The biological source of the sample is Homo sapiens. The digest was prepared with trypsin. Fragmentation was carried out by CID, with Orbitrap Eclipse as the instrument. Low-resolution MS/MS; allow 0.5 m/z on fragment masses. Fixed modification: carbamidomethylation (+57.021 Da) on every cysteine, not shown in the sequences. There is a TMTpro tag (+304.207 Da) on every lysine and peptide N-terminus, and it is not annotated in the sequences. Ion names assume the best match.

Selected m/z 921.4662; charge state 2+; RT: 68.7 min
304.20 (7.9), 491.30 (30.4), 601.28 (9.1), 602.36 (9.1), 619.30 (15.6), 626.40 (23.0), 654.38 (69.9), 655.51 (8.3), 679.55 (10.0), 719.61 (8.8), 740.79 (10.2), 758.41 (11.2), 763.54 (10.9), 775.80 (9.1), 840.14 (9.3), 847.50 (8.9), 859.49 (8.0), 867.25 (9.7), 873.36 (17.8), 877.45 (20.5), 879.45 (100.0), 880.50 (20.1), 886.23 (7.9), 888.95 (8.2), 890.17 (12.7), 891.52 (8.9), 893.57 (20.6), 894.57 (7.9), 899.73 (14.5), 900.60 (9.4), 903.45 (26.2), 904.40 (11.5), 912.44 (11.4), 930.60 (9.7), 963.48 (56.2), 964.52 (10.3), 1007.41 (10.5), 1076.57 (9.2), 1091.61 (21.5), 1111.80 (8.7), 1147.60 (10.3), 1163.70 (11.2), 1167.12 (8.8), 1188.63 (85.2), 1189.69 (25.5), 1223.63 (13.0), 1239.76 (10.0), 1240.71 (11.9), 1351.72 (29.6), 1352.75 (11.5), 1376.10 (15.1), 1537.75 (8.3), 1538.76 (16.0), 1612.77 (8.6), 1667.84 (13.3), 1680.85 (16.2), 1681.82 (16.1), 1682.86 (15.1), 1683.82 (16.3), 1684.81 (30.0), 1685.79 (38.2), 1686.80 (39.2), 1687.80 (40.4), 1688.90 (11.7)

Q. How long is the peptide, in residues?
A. Peptide length = 13 residues.

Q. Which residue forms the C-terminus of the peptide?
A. Arginine, written R.

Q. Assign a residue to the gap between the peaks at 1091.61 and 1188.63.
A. Peak-to-peak difference 97.02; matches proline (P), residue mass 97.05.

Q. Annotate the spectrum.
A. 879.45 -> y7, 1188.63 -> y10, 654.38 -> b3, 963.48 -> b6, 491.30 -> b2, 1351.72 -> y11, 1189.69 -> y10 isotope, 626.40 -> a3, 1091.61 -> y9, 880.50 -> y7 isotope, 1538.76 -> b11, 619.30 -> y5, 1667.84 -> b12, 1223.63 -> b8, 1352.75 -> y11 isotope, 912.44 -> precursor-18^2, 964.52 -> b6 isotope, 740.79 -> y12^2, 1076.57 -> b7, 601.28 -> y5-18, 655.51 -> b3 isotope, 304.20 -> y2

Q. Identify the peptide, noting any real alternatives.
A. GEYPPDLFSVEER 0.99

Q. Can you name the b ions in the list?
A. b2, b3, b6, b7, b8, b11 and b12.

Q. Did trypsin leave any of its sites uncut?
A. Missed cleavages: none.